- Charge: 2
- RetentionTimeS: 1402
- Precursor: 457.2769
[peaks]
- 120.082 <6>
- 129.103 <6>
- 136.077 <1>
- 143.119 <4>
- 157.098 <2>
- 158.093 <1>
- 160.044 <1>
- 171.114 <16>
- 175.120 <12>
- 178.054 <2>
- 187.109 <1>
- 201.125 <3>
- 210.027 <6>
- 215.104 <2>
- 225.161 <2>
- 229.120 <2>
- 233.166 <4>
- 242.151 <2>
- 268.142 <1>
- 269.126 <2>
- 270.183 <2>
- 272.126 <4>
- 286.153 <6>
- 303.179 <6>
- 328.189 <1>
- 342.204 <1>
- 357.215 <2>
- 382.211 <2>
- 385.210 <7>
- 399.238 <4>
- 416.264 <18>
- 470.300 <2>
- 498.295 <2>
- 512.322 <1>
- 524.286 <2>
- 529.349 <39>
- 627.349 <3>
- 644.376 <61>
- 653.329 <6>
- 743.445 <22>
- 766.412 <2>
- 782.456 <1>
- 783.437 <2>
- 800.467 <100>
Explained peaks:
- 129.103: int. GV-CO
- 143.119: a2
- 157.098: int. GV
- 158.093: y1-NH3
- 171.114: b2
- 175.120: y1
- 187.109: int. VD-CO
- 201.125: int. DI-CO
- 215.104: int. VD
- 229.120: int. DI
- 242.151: int. LQ
- 270.183: b3
- 272.126: int. GVD
- 286.153: y2-NH3
- 303.179: y2
- 328.189: int. VDI
- 342.204: int. DIL
- 357.215: a4
- 385.210: b4
- 399.238: y3-NH3
- 416.264: y3
- 470.300: a5
- 498.295: b5
- 512.322: y4-NH3
- 529.349: y4
- 627.349: y5-NH3
- 644.376: y5
- 743.445: y6
- 782.456: y7-H2O
- 783.437: y7-NH3
- 800.467: y7
Plausible peptides:
- IGVDILQR, probability 99%
Mods: none
Molecular formula: C40H72N12O12
Calculated mass: 912.5393 Da
Mass error: -0.0 ppm
Share of listed intensity explained: 90%
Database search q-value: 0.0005
Precursor neutral mass: 912.539 Da
Order not fixed by the main ion series: none

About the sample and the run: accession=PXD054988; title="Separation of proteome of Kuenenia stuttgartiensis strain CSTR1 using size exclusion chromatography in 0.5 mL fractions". The sample was taken from Candidatus Kuenenia stuttgartensis. Sample details: run type: fraction series; strain: CSTR1; material: cell extract; extract: size exclusion fraction F17 (0.5 mL); fraction: F17. The peptides come from proteins digested with trypsin. Fragment spectra were generated by HCD and measured on Orbitrap Fusion.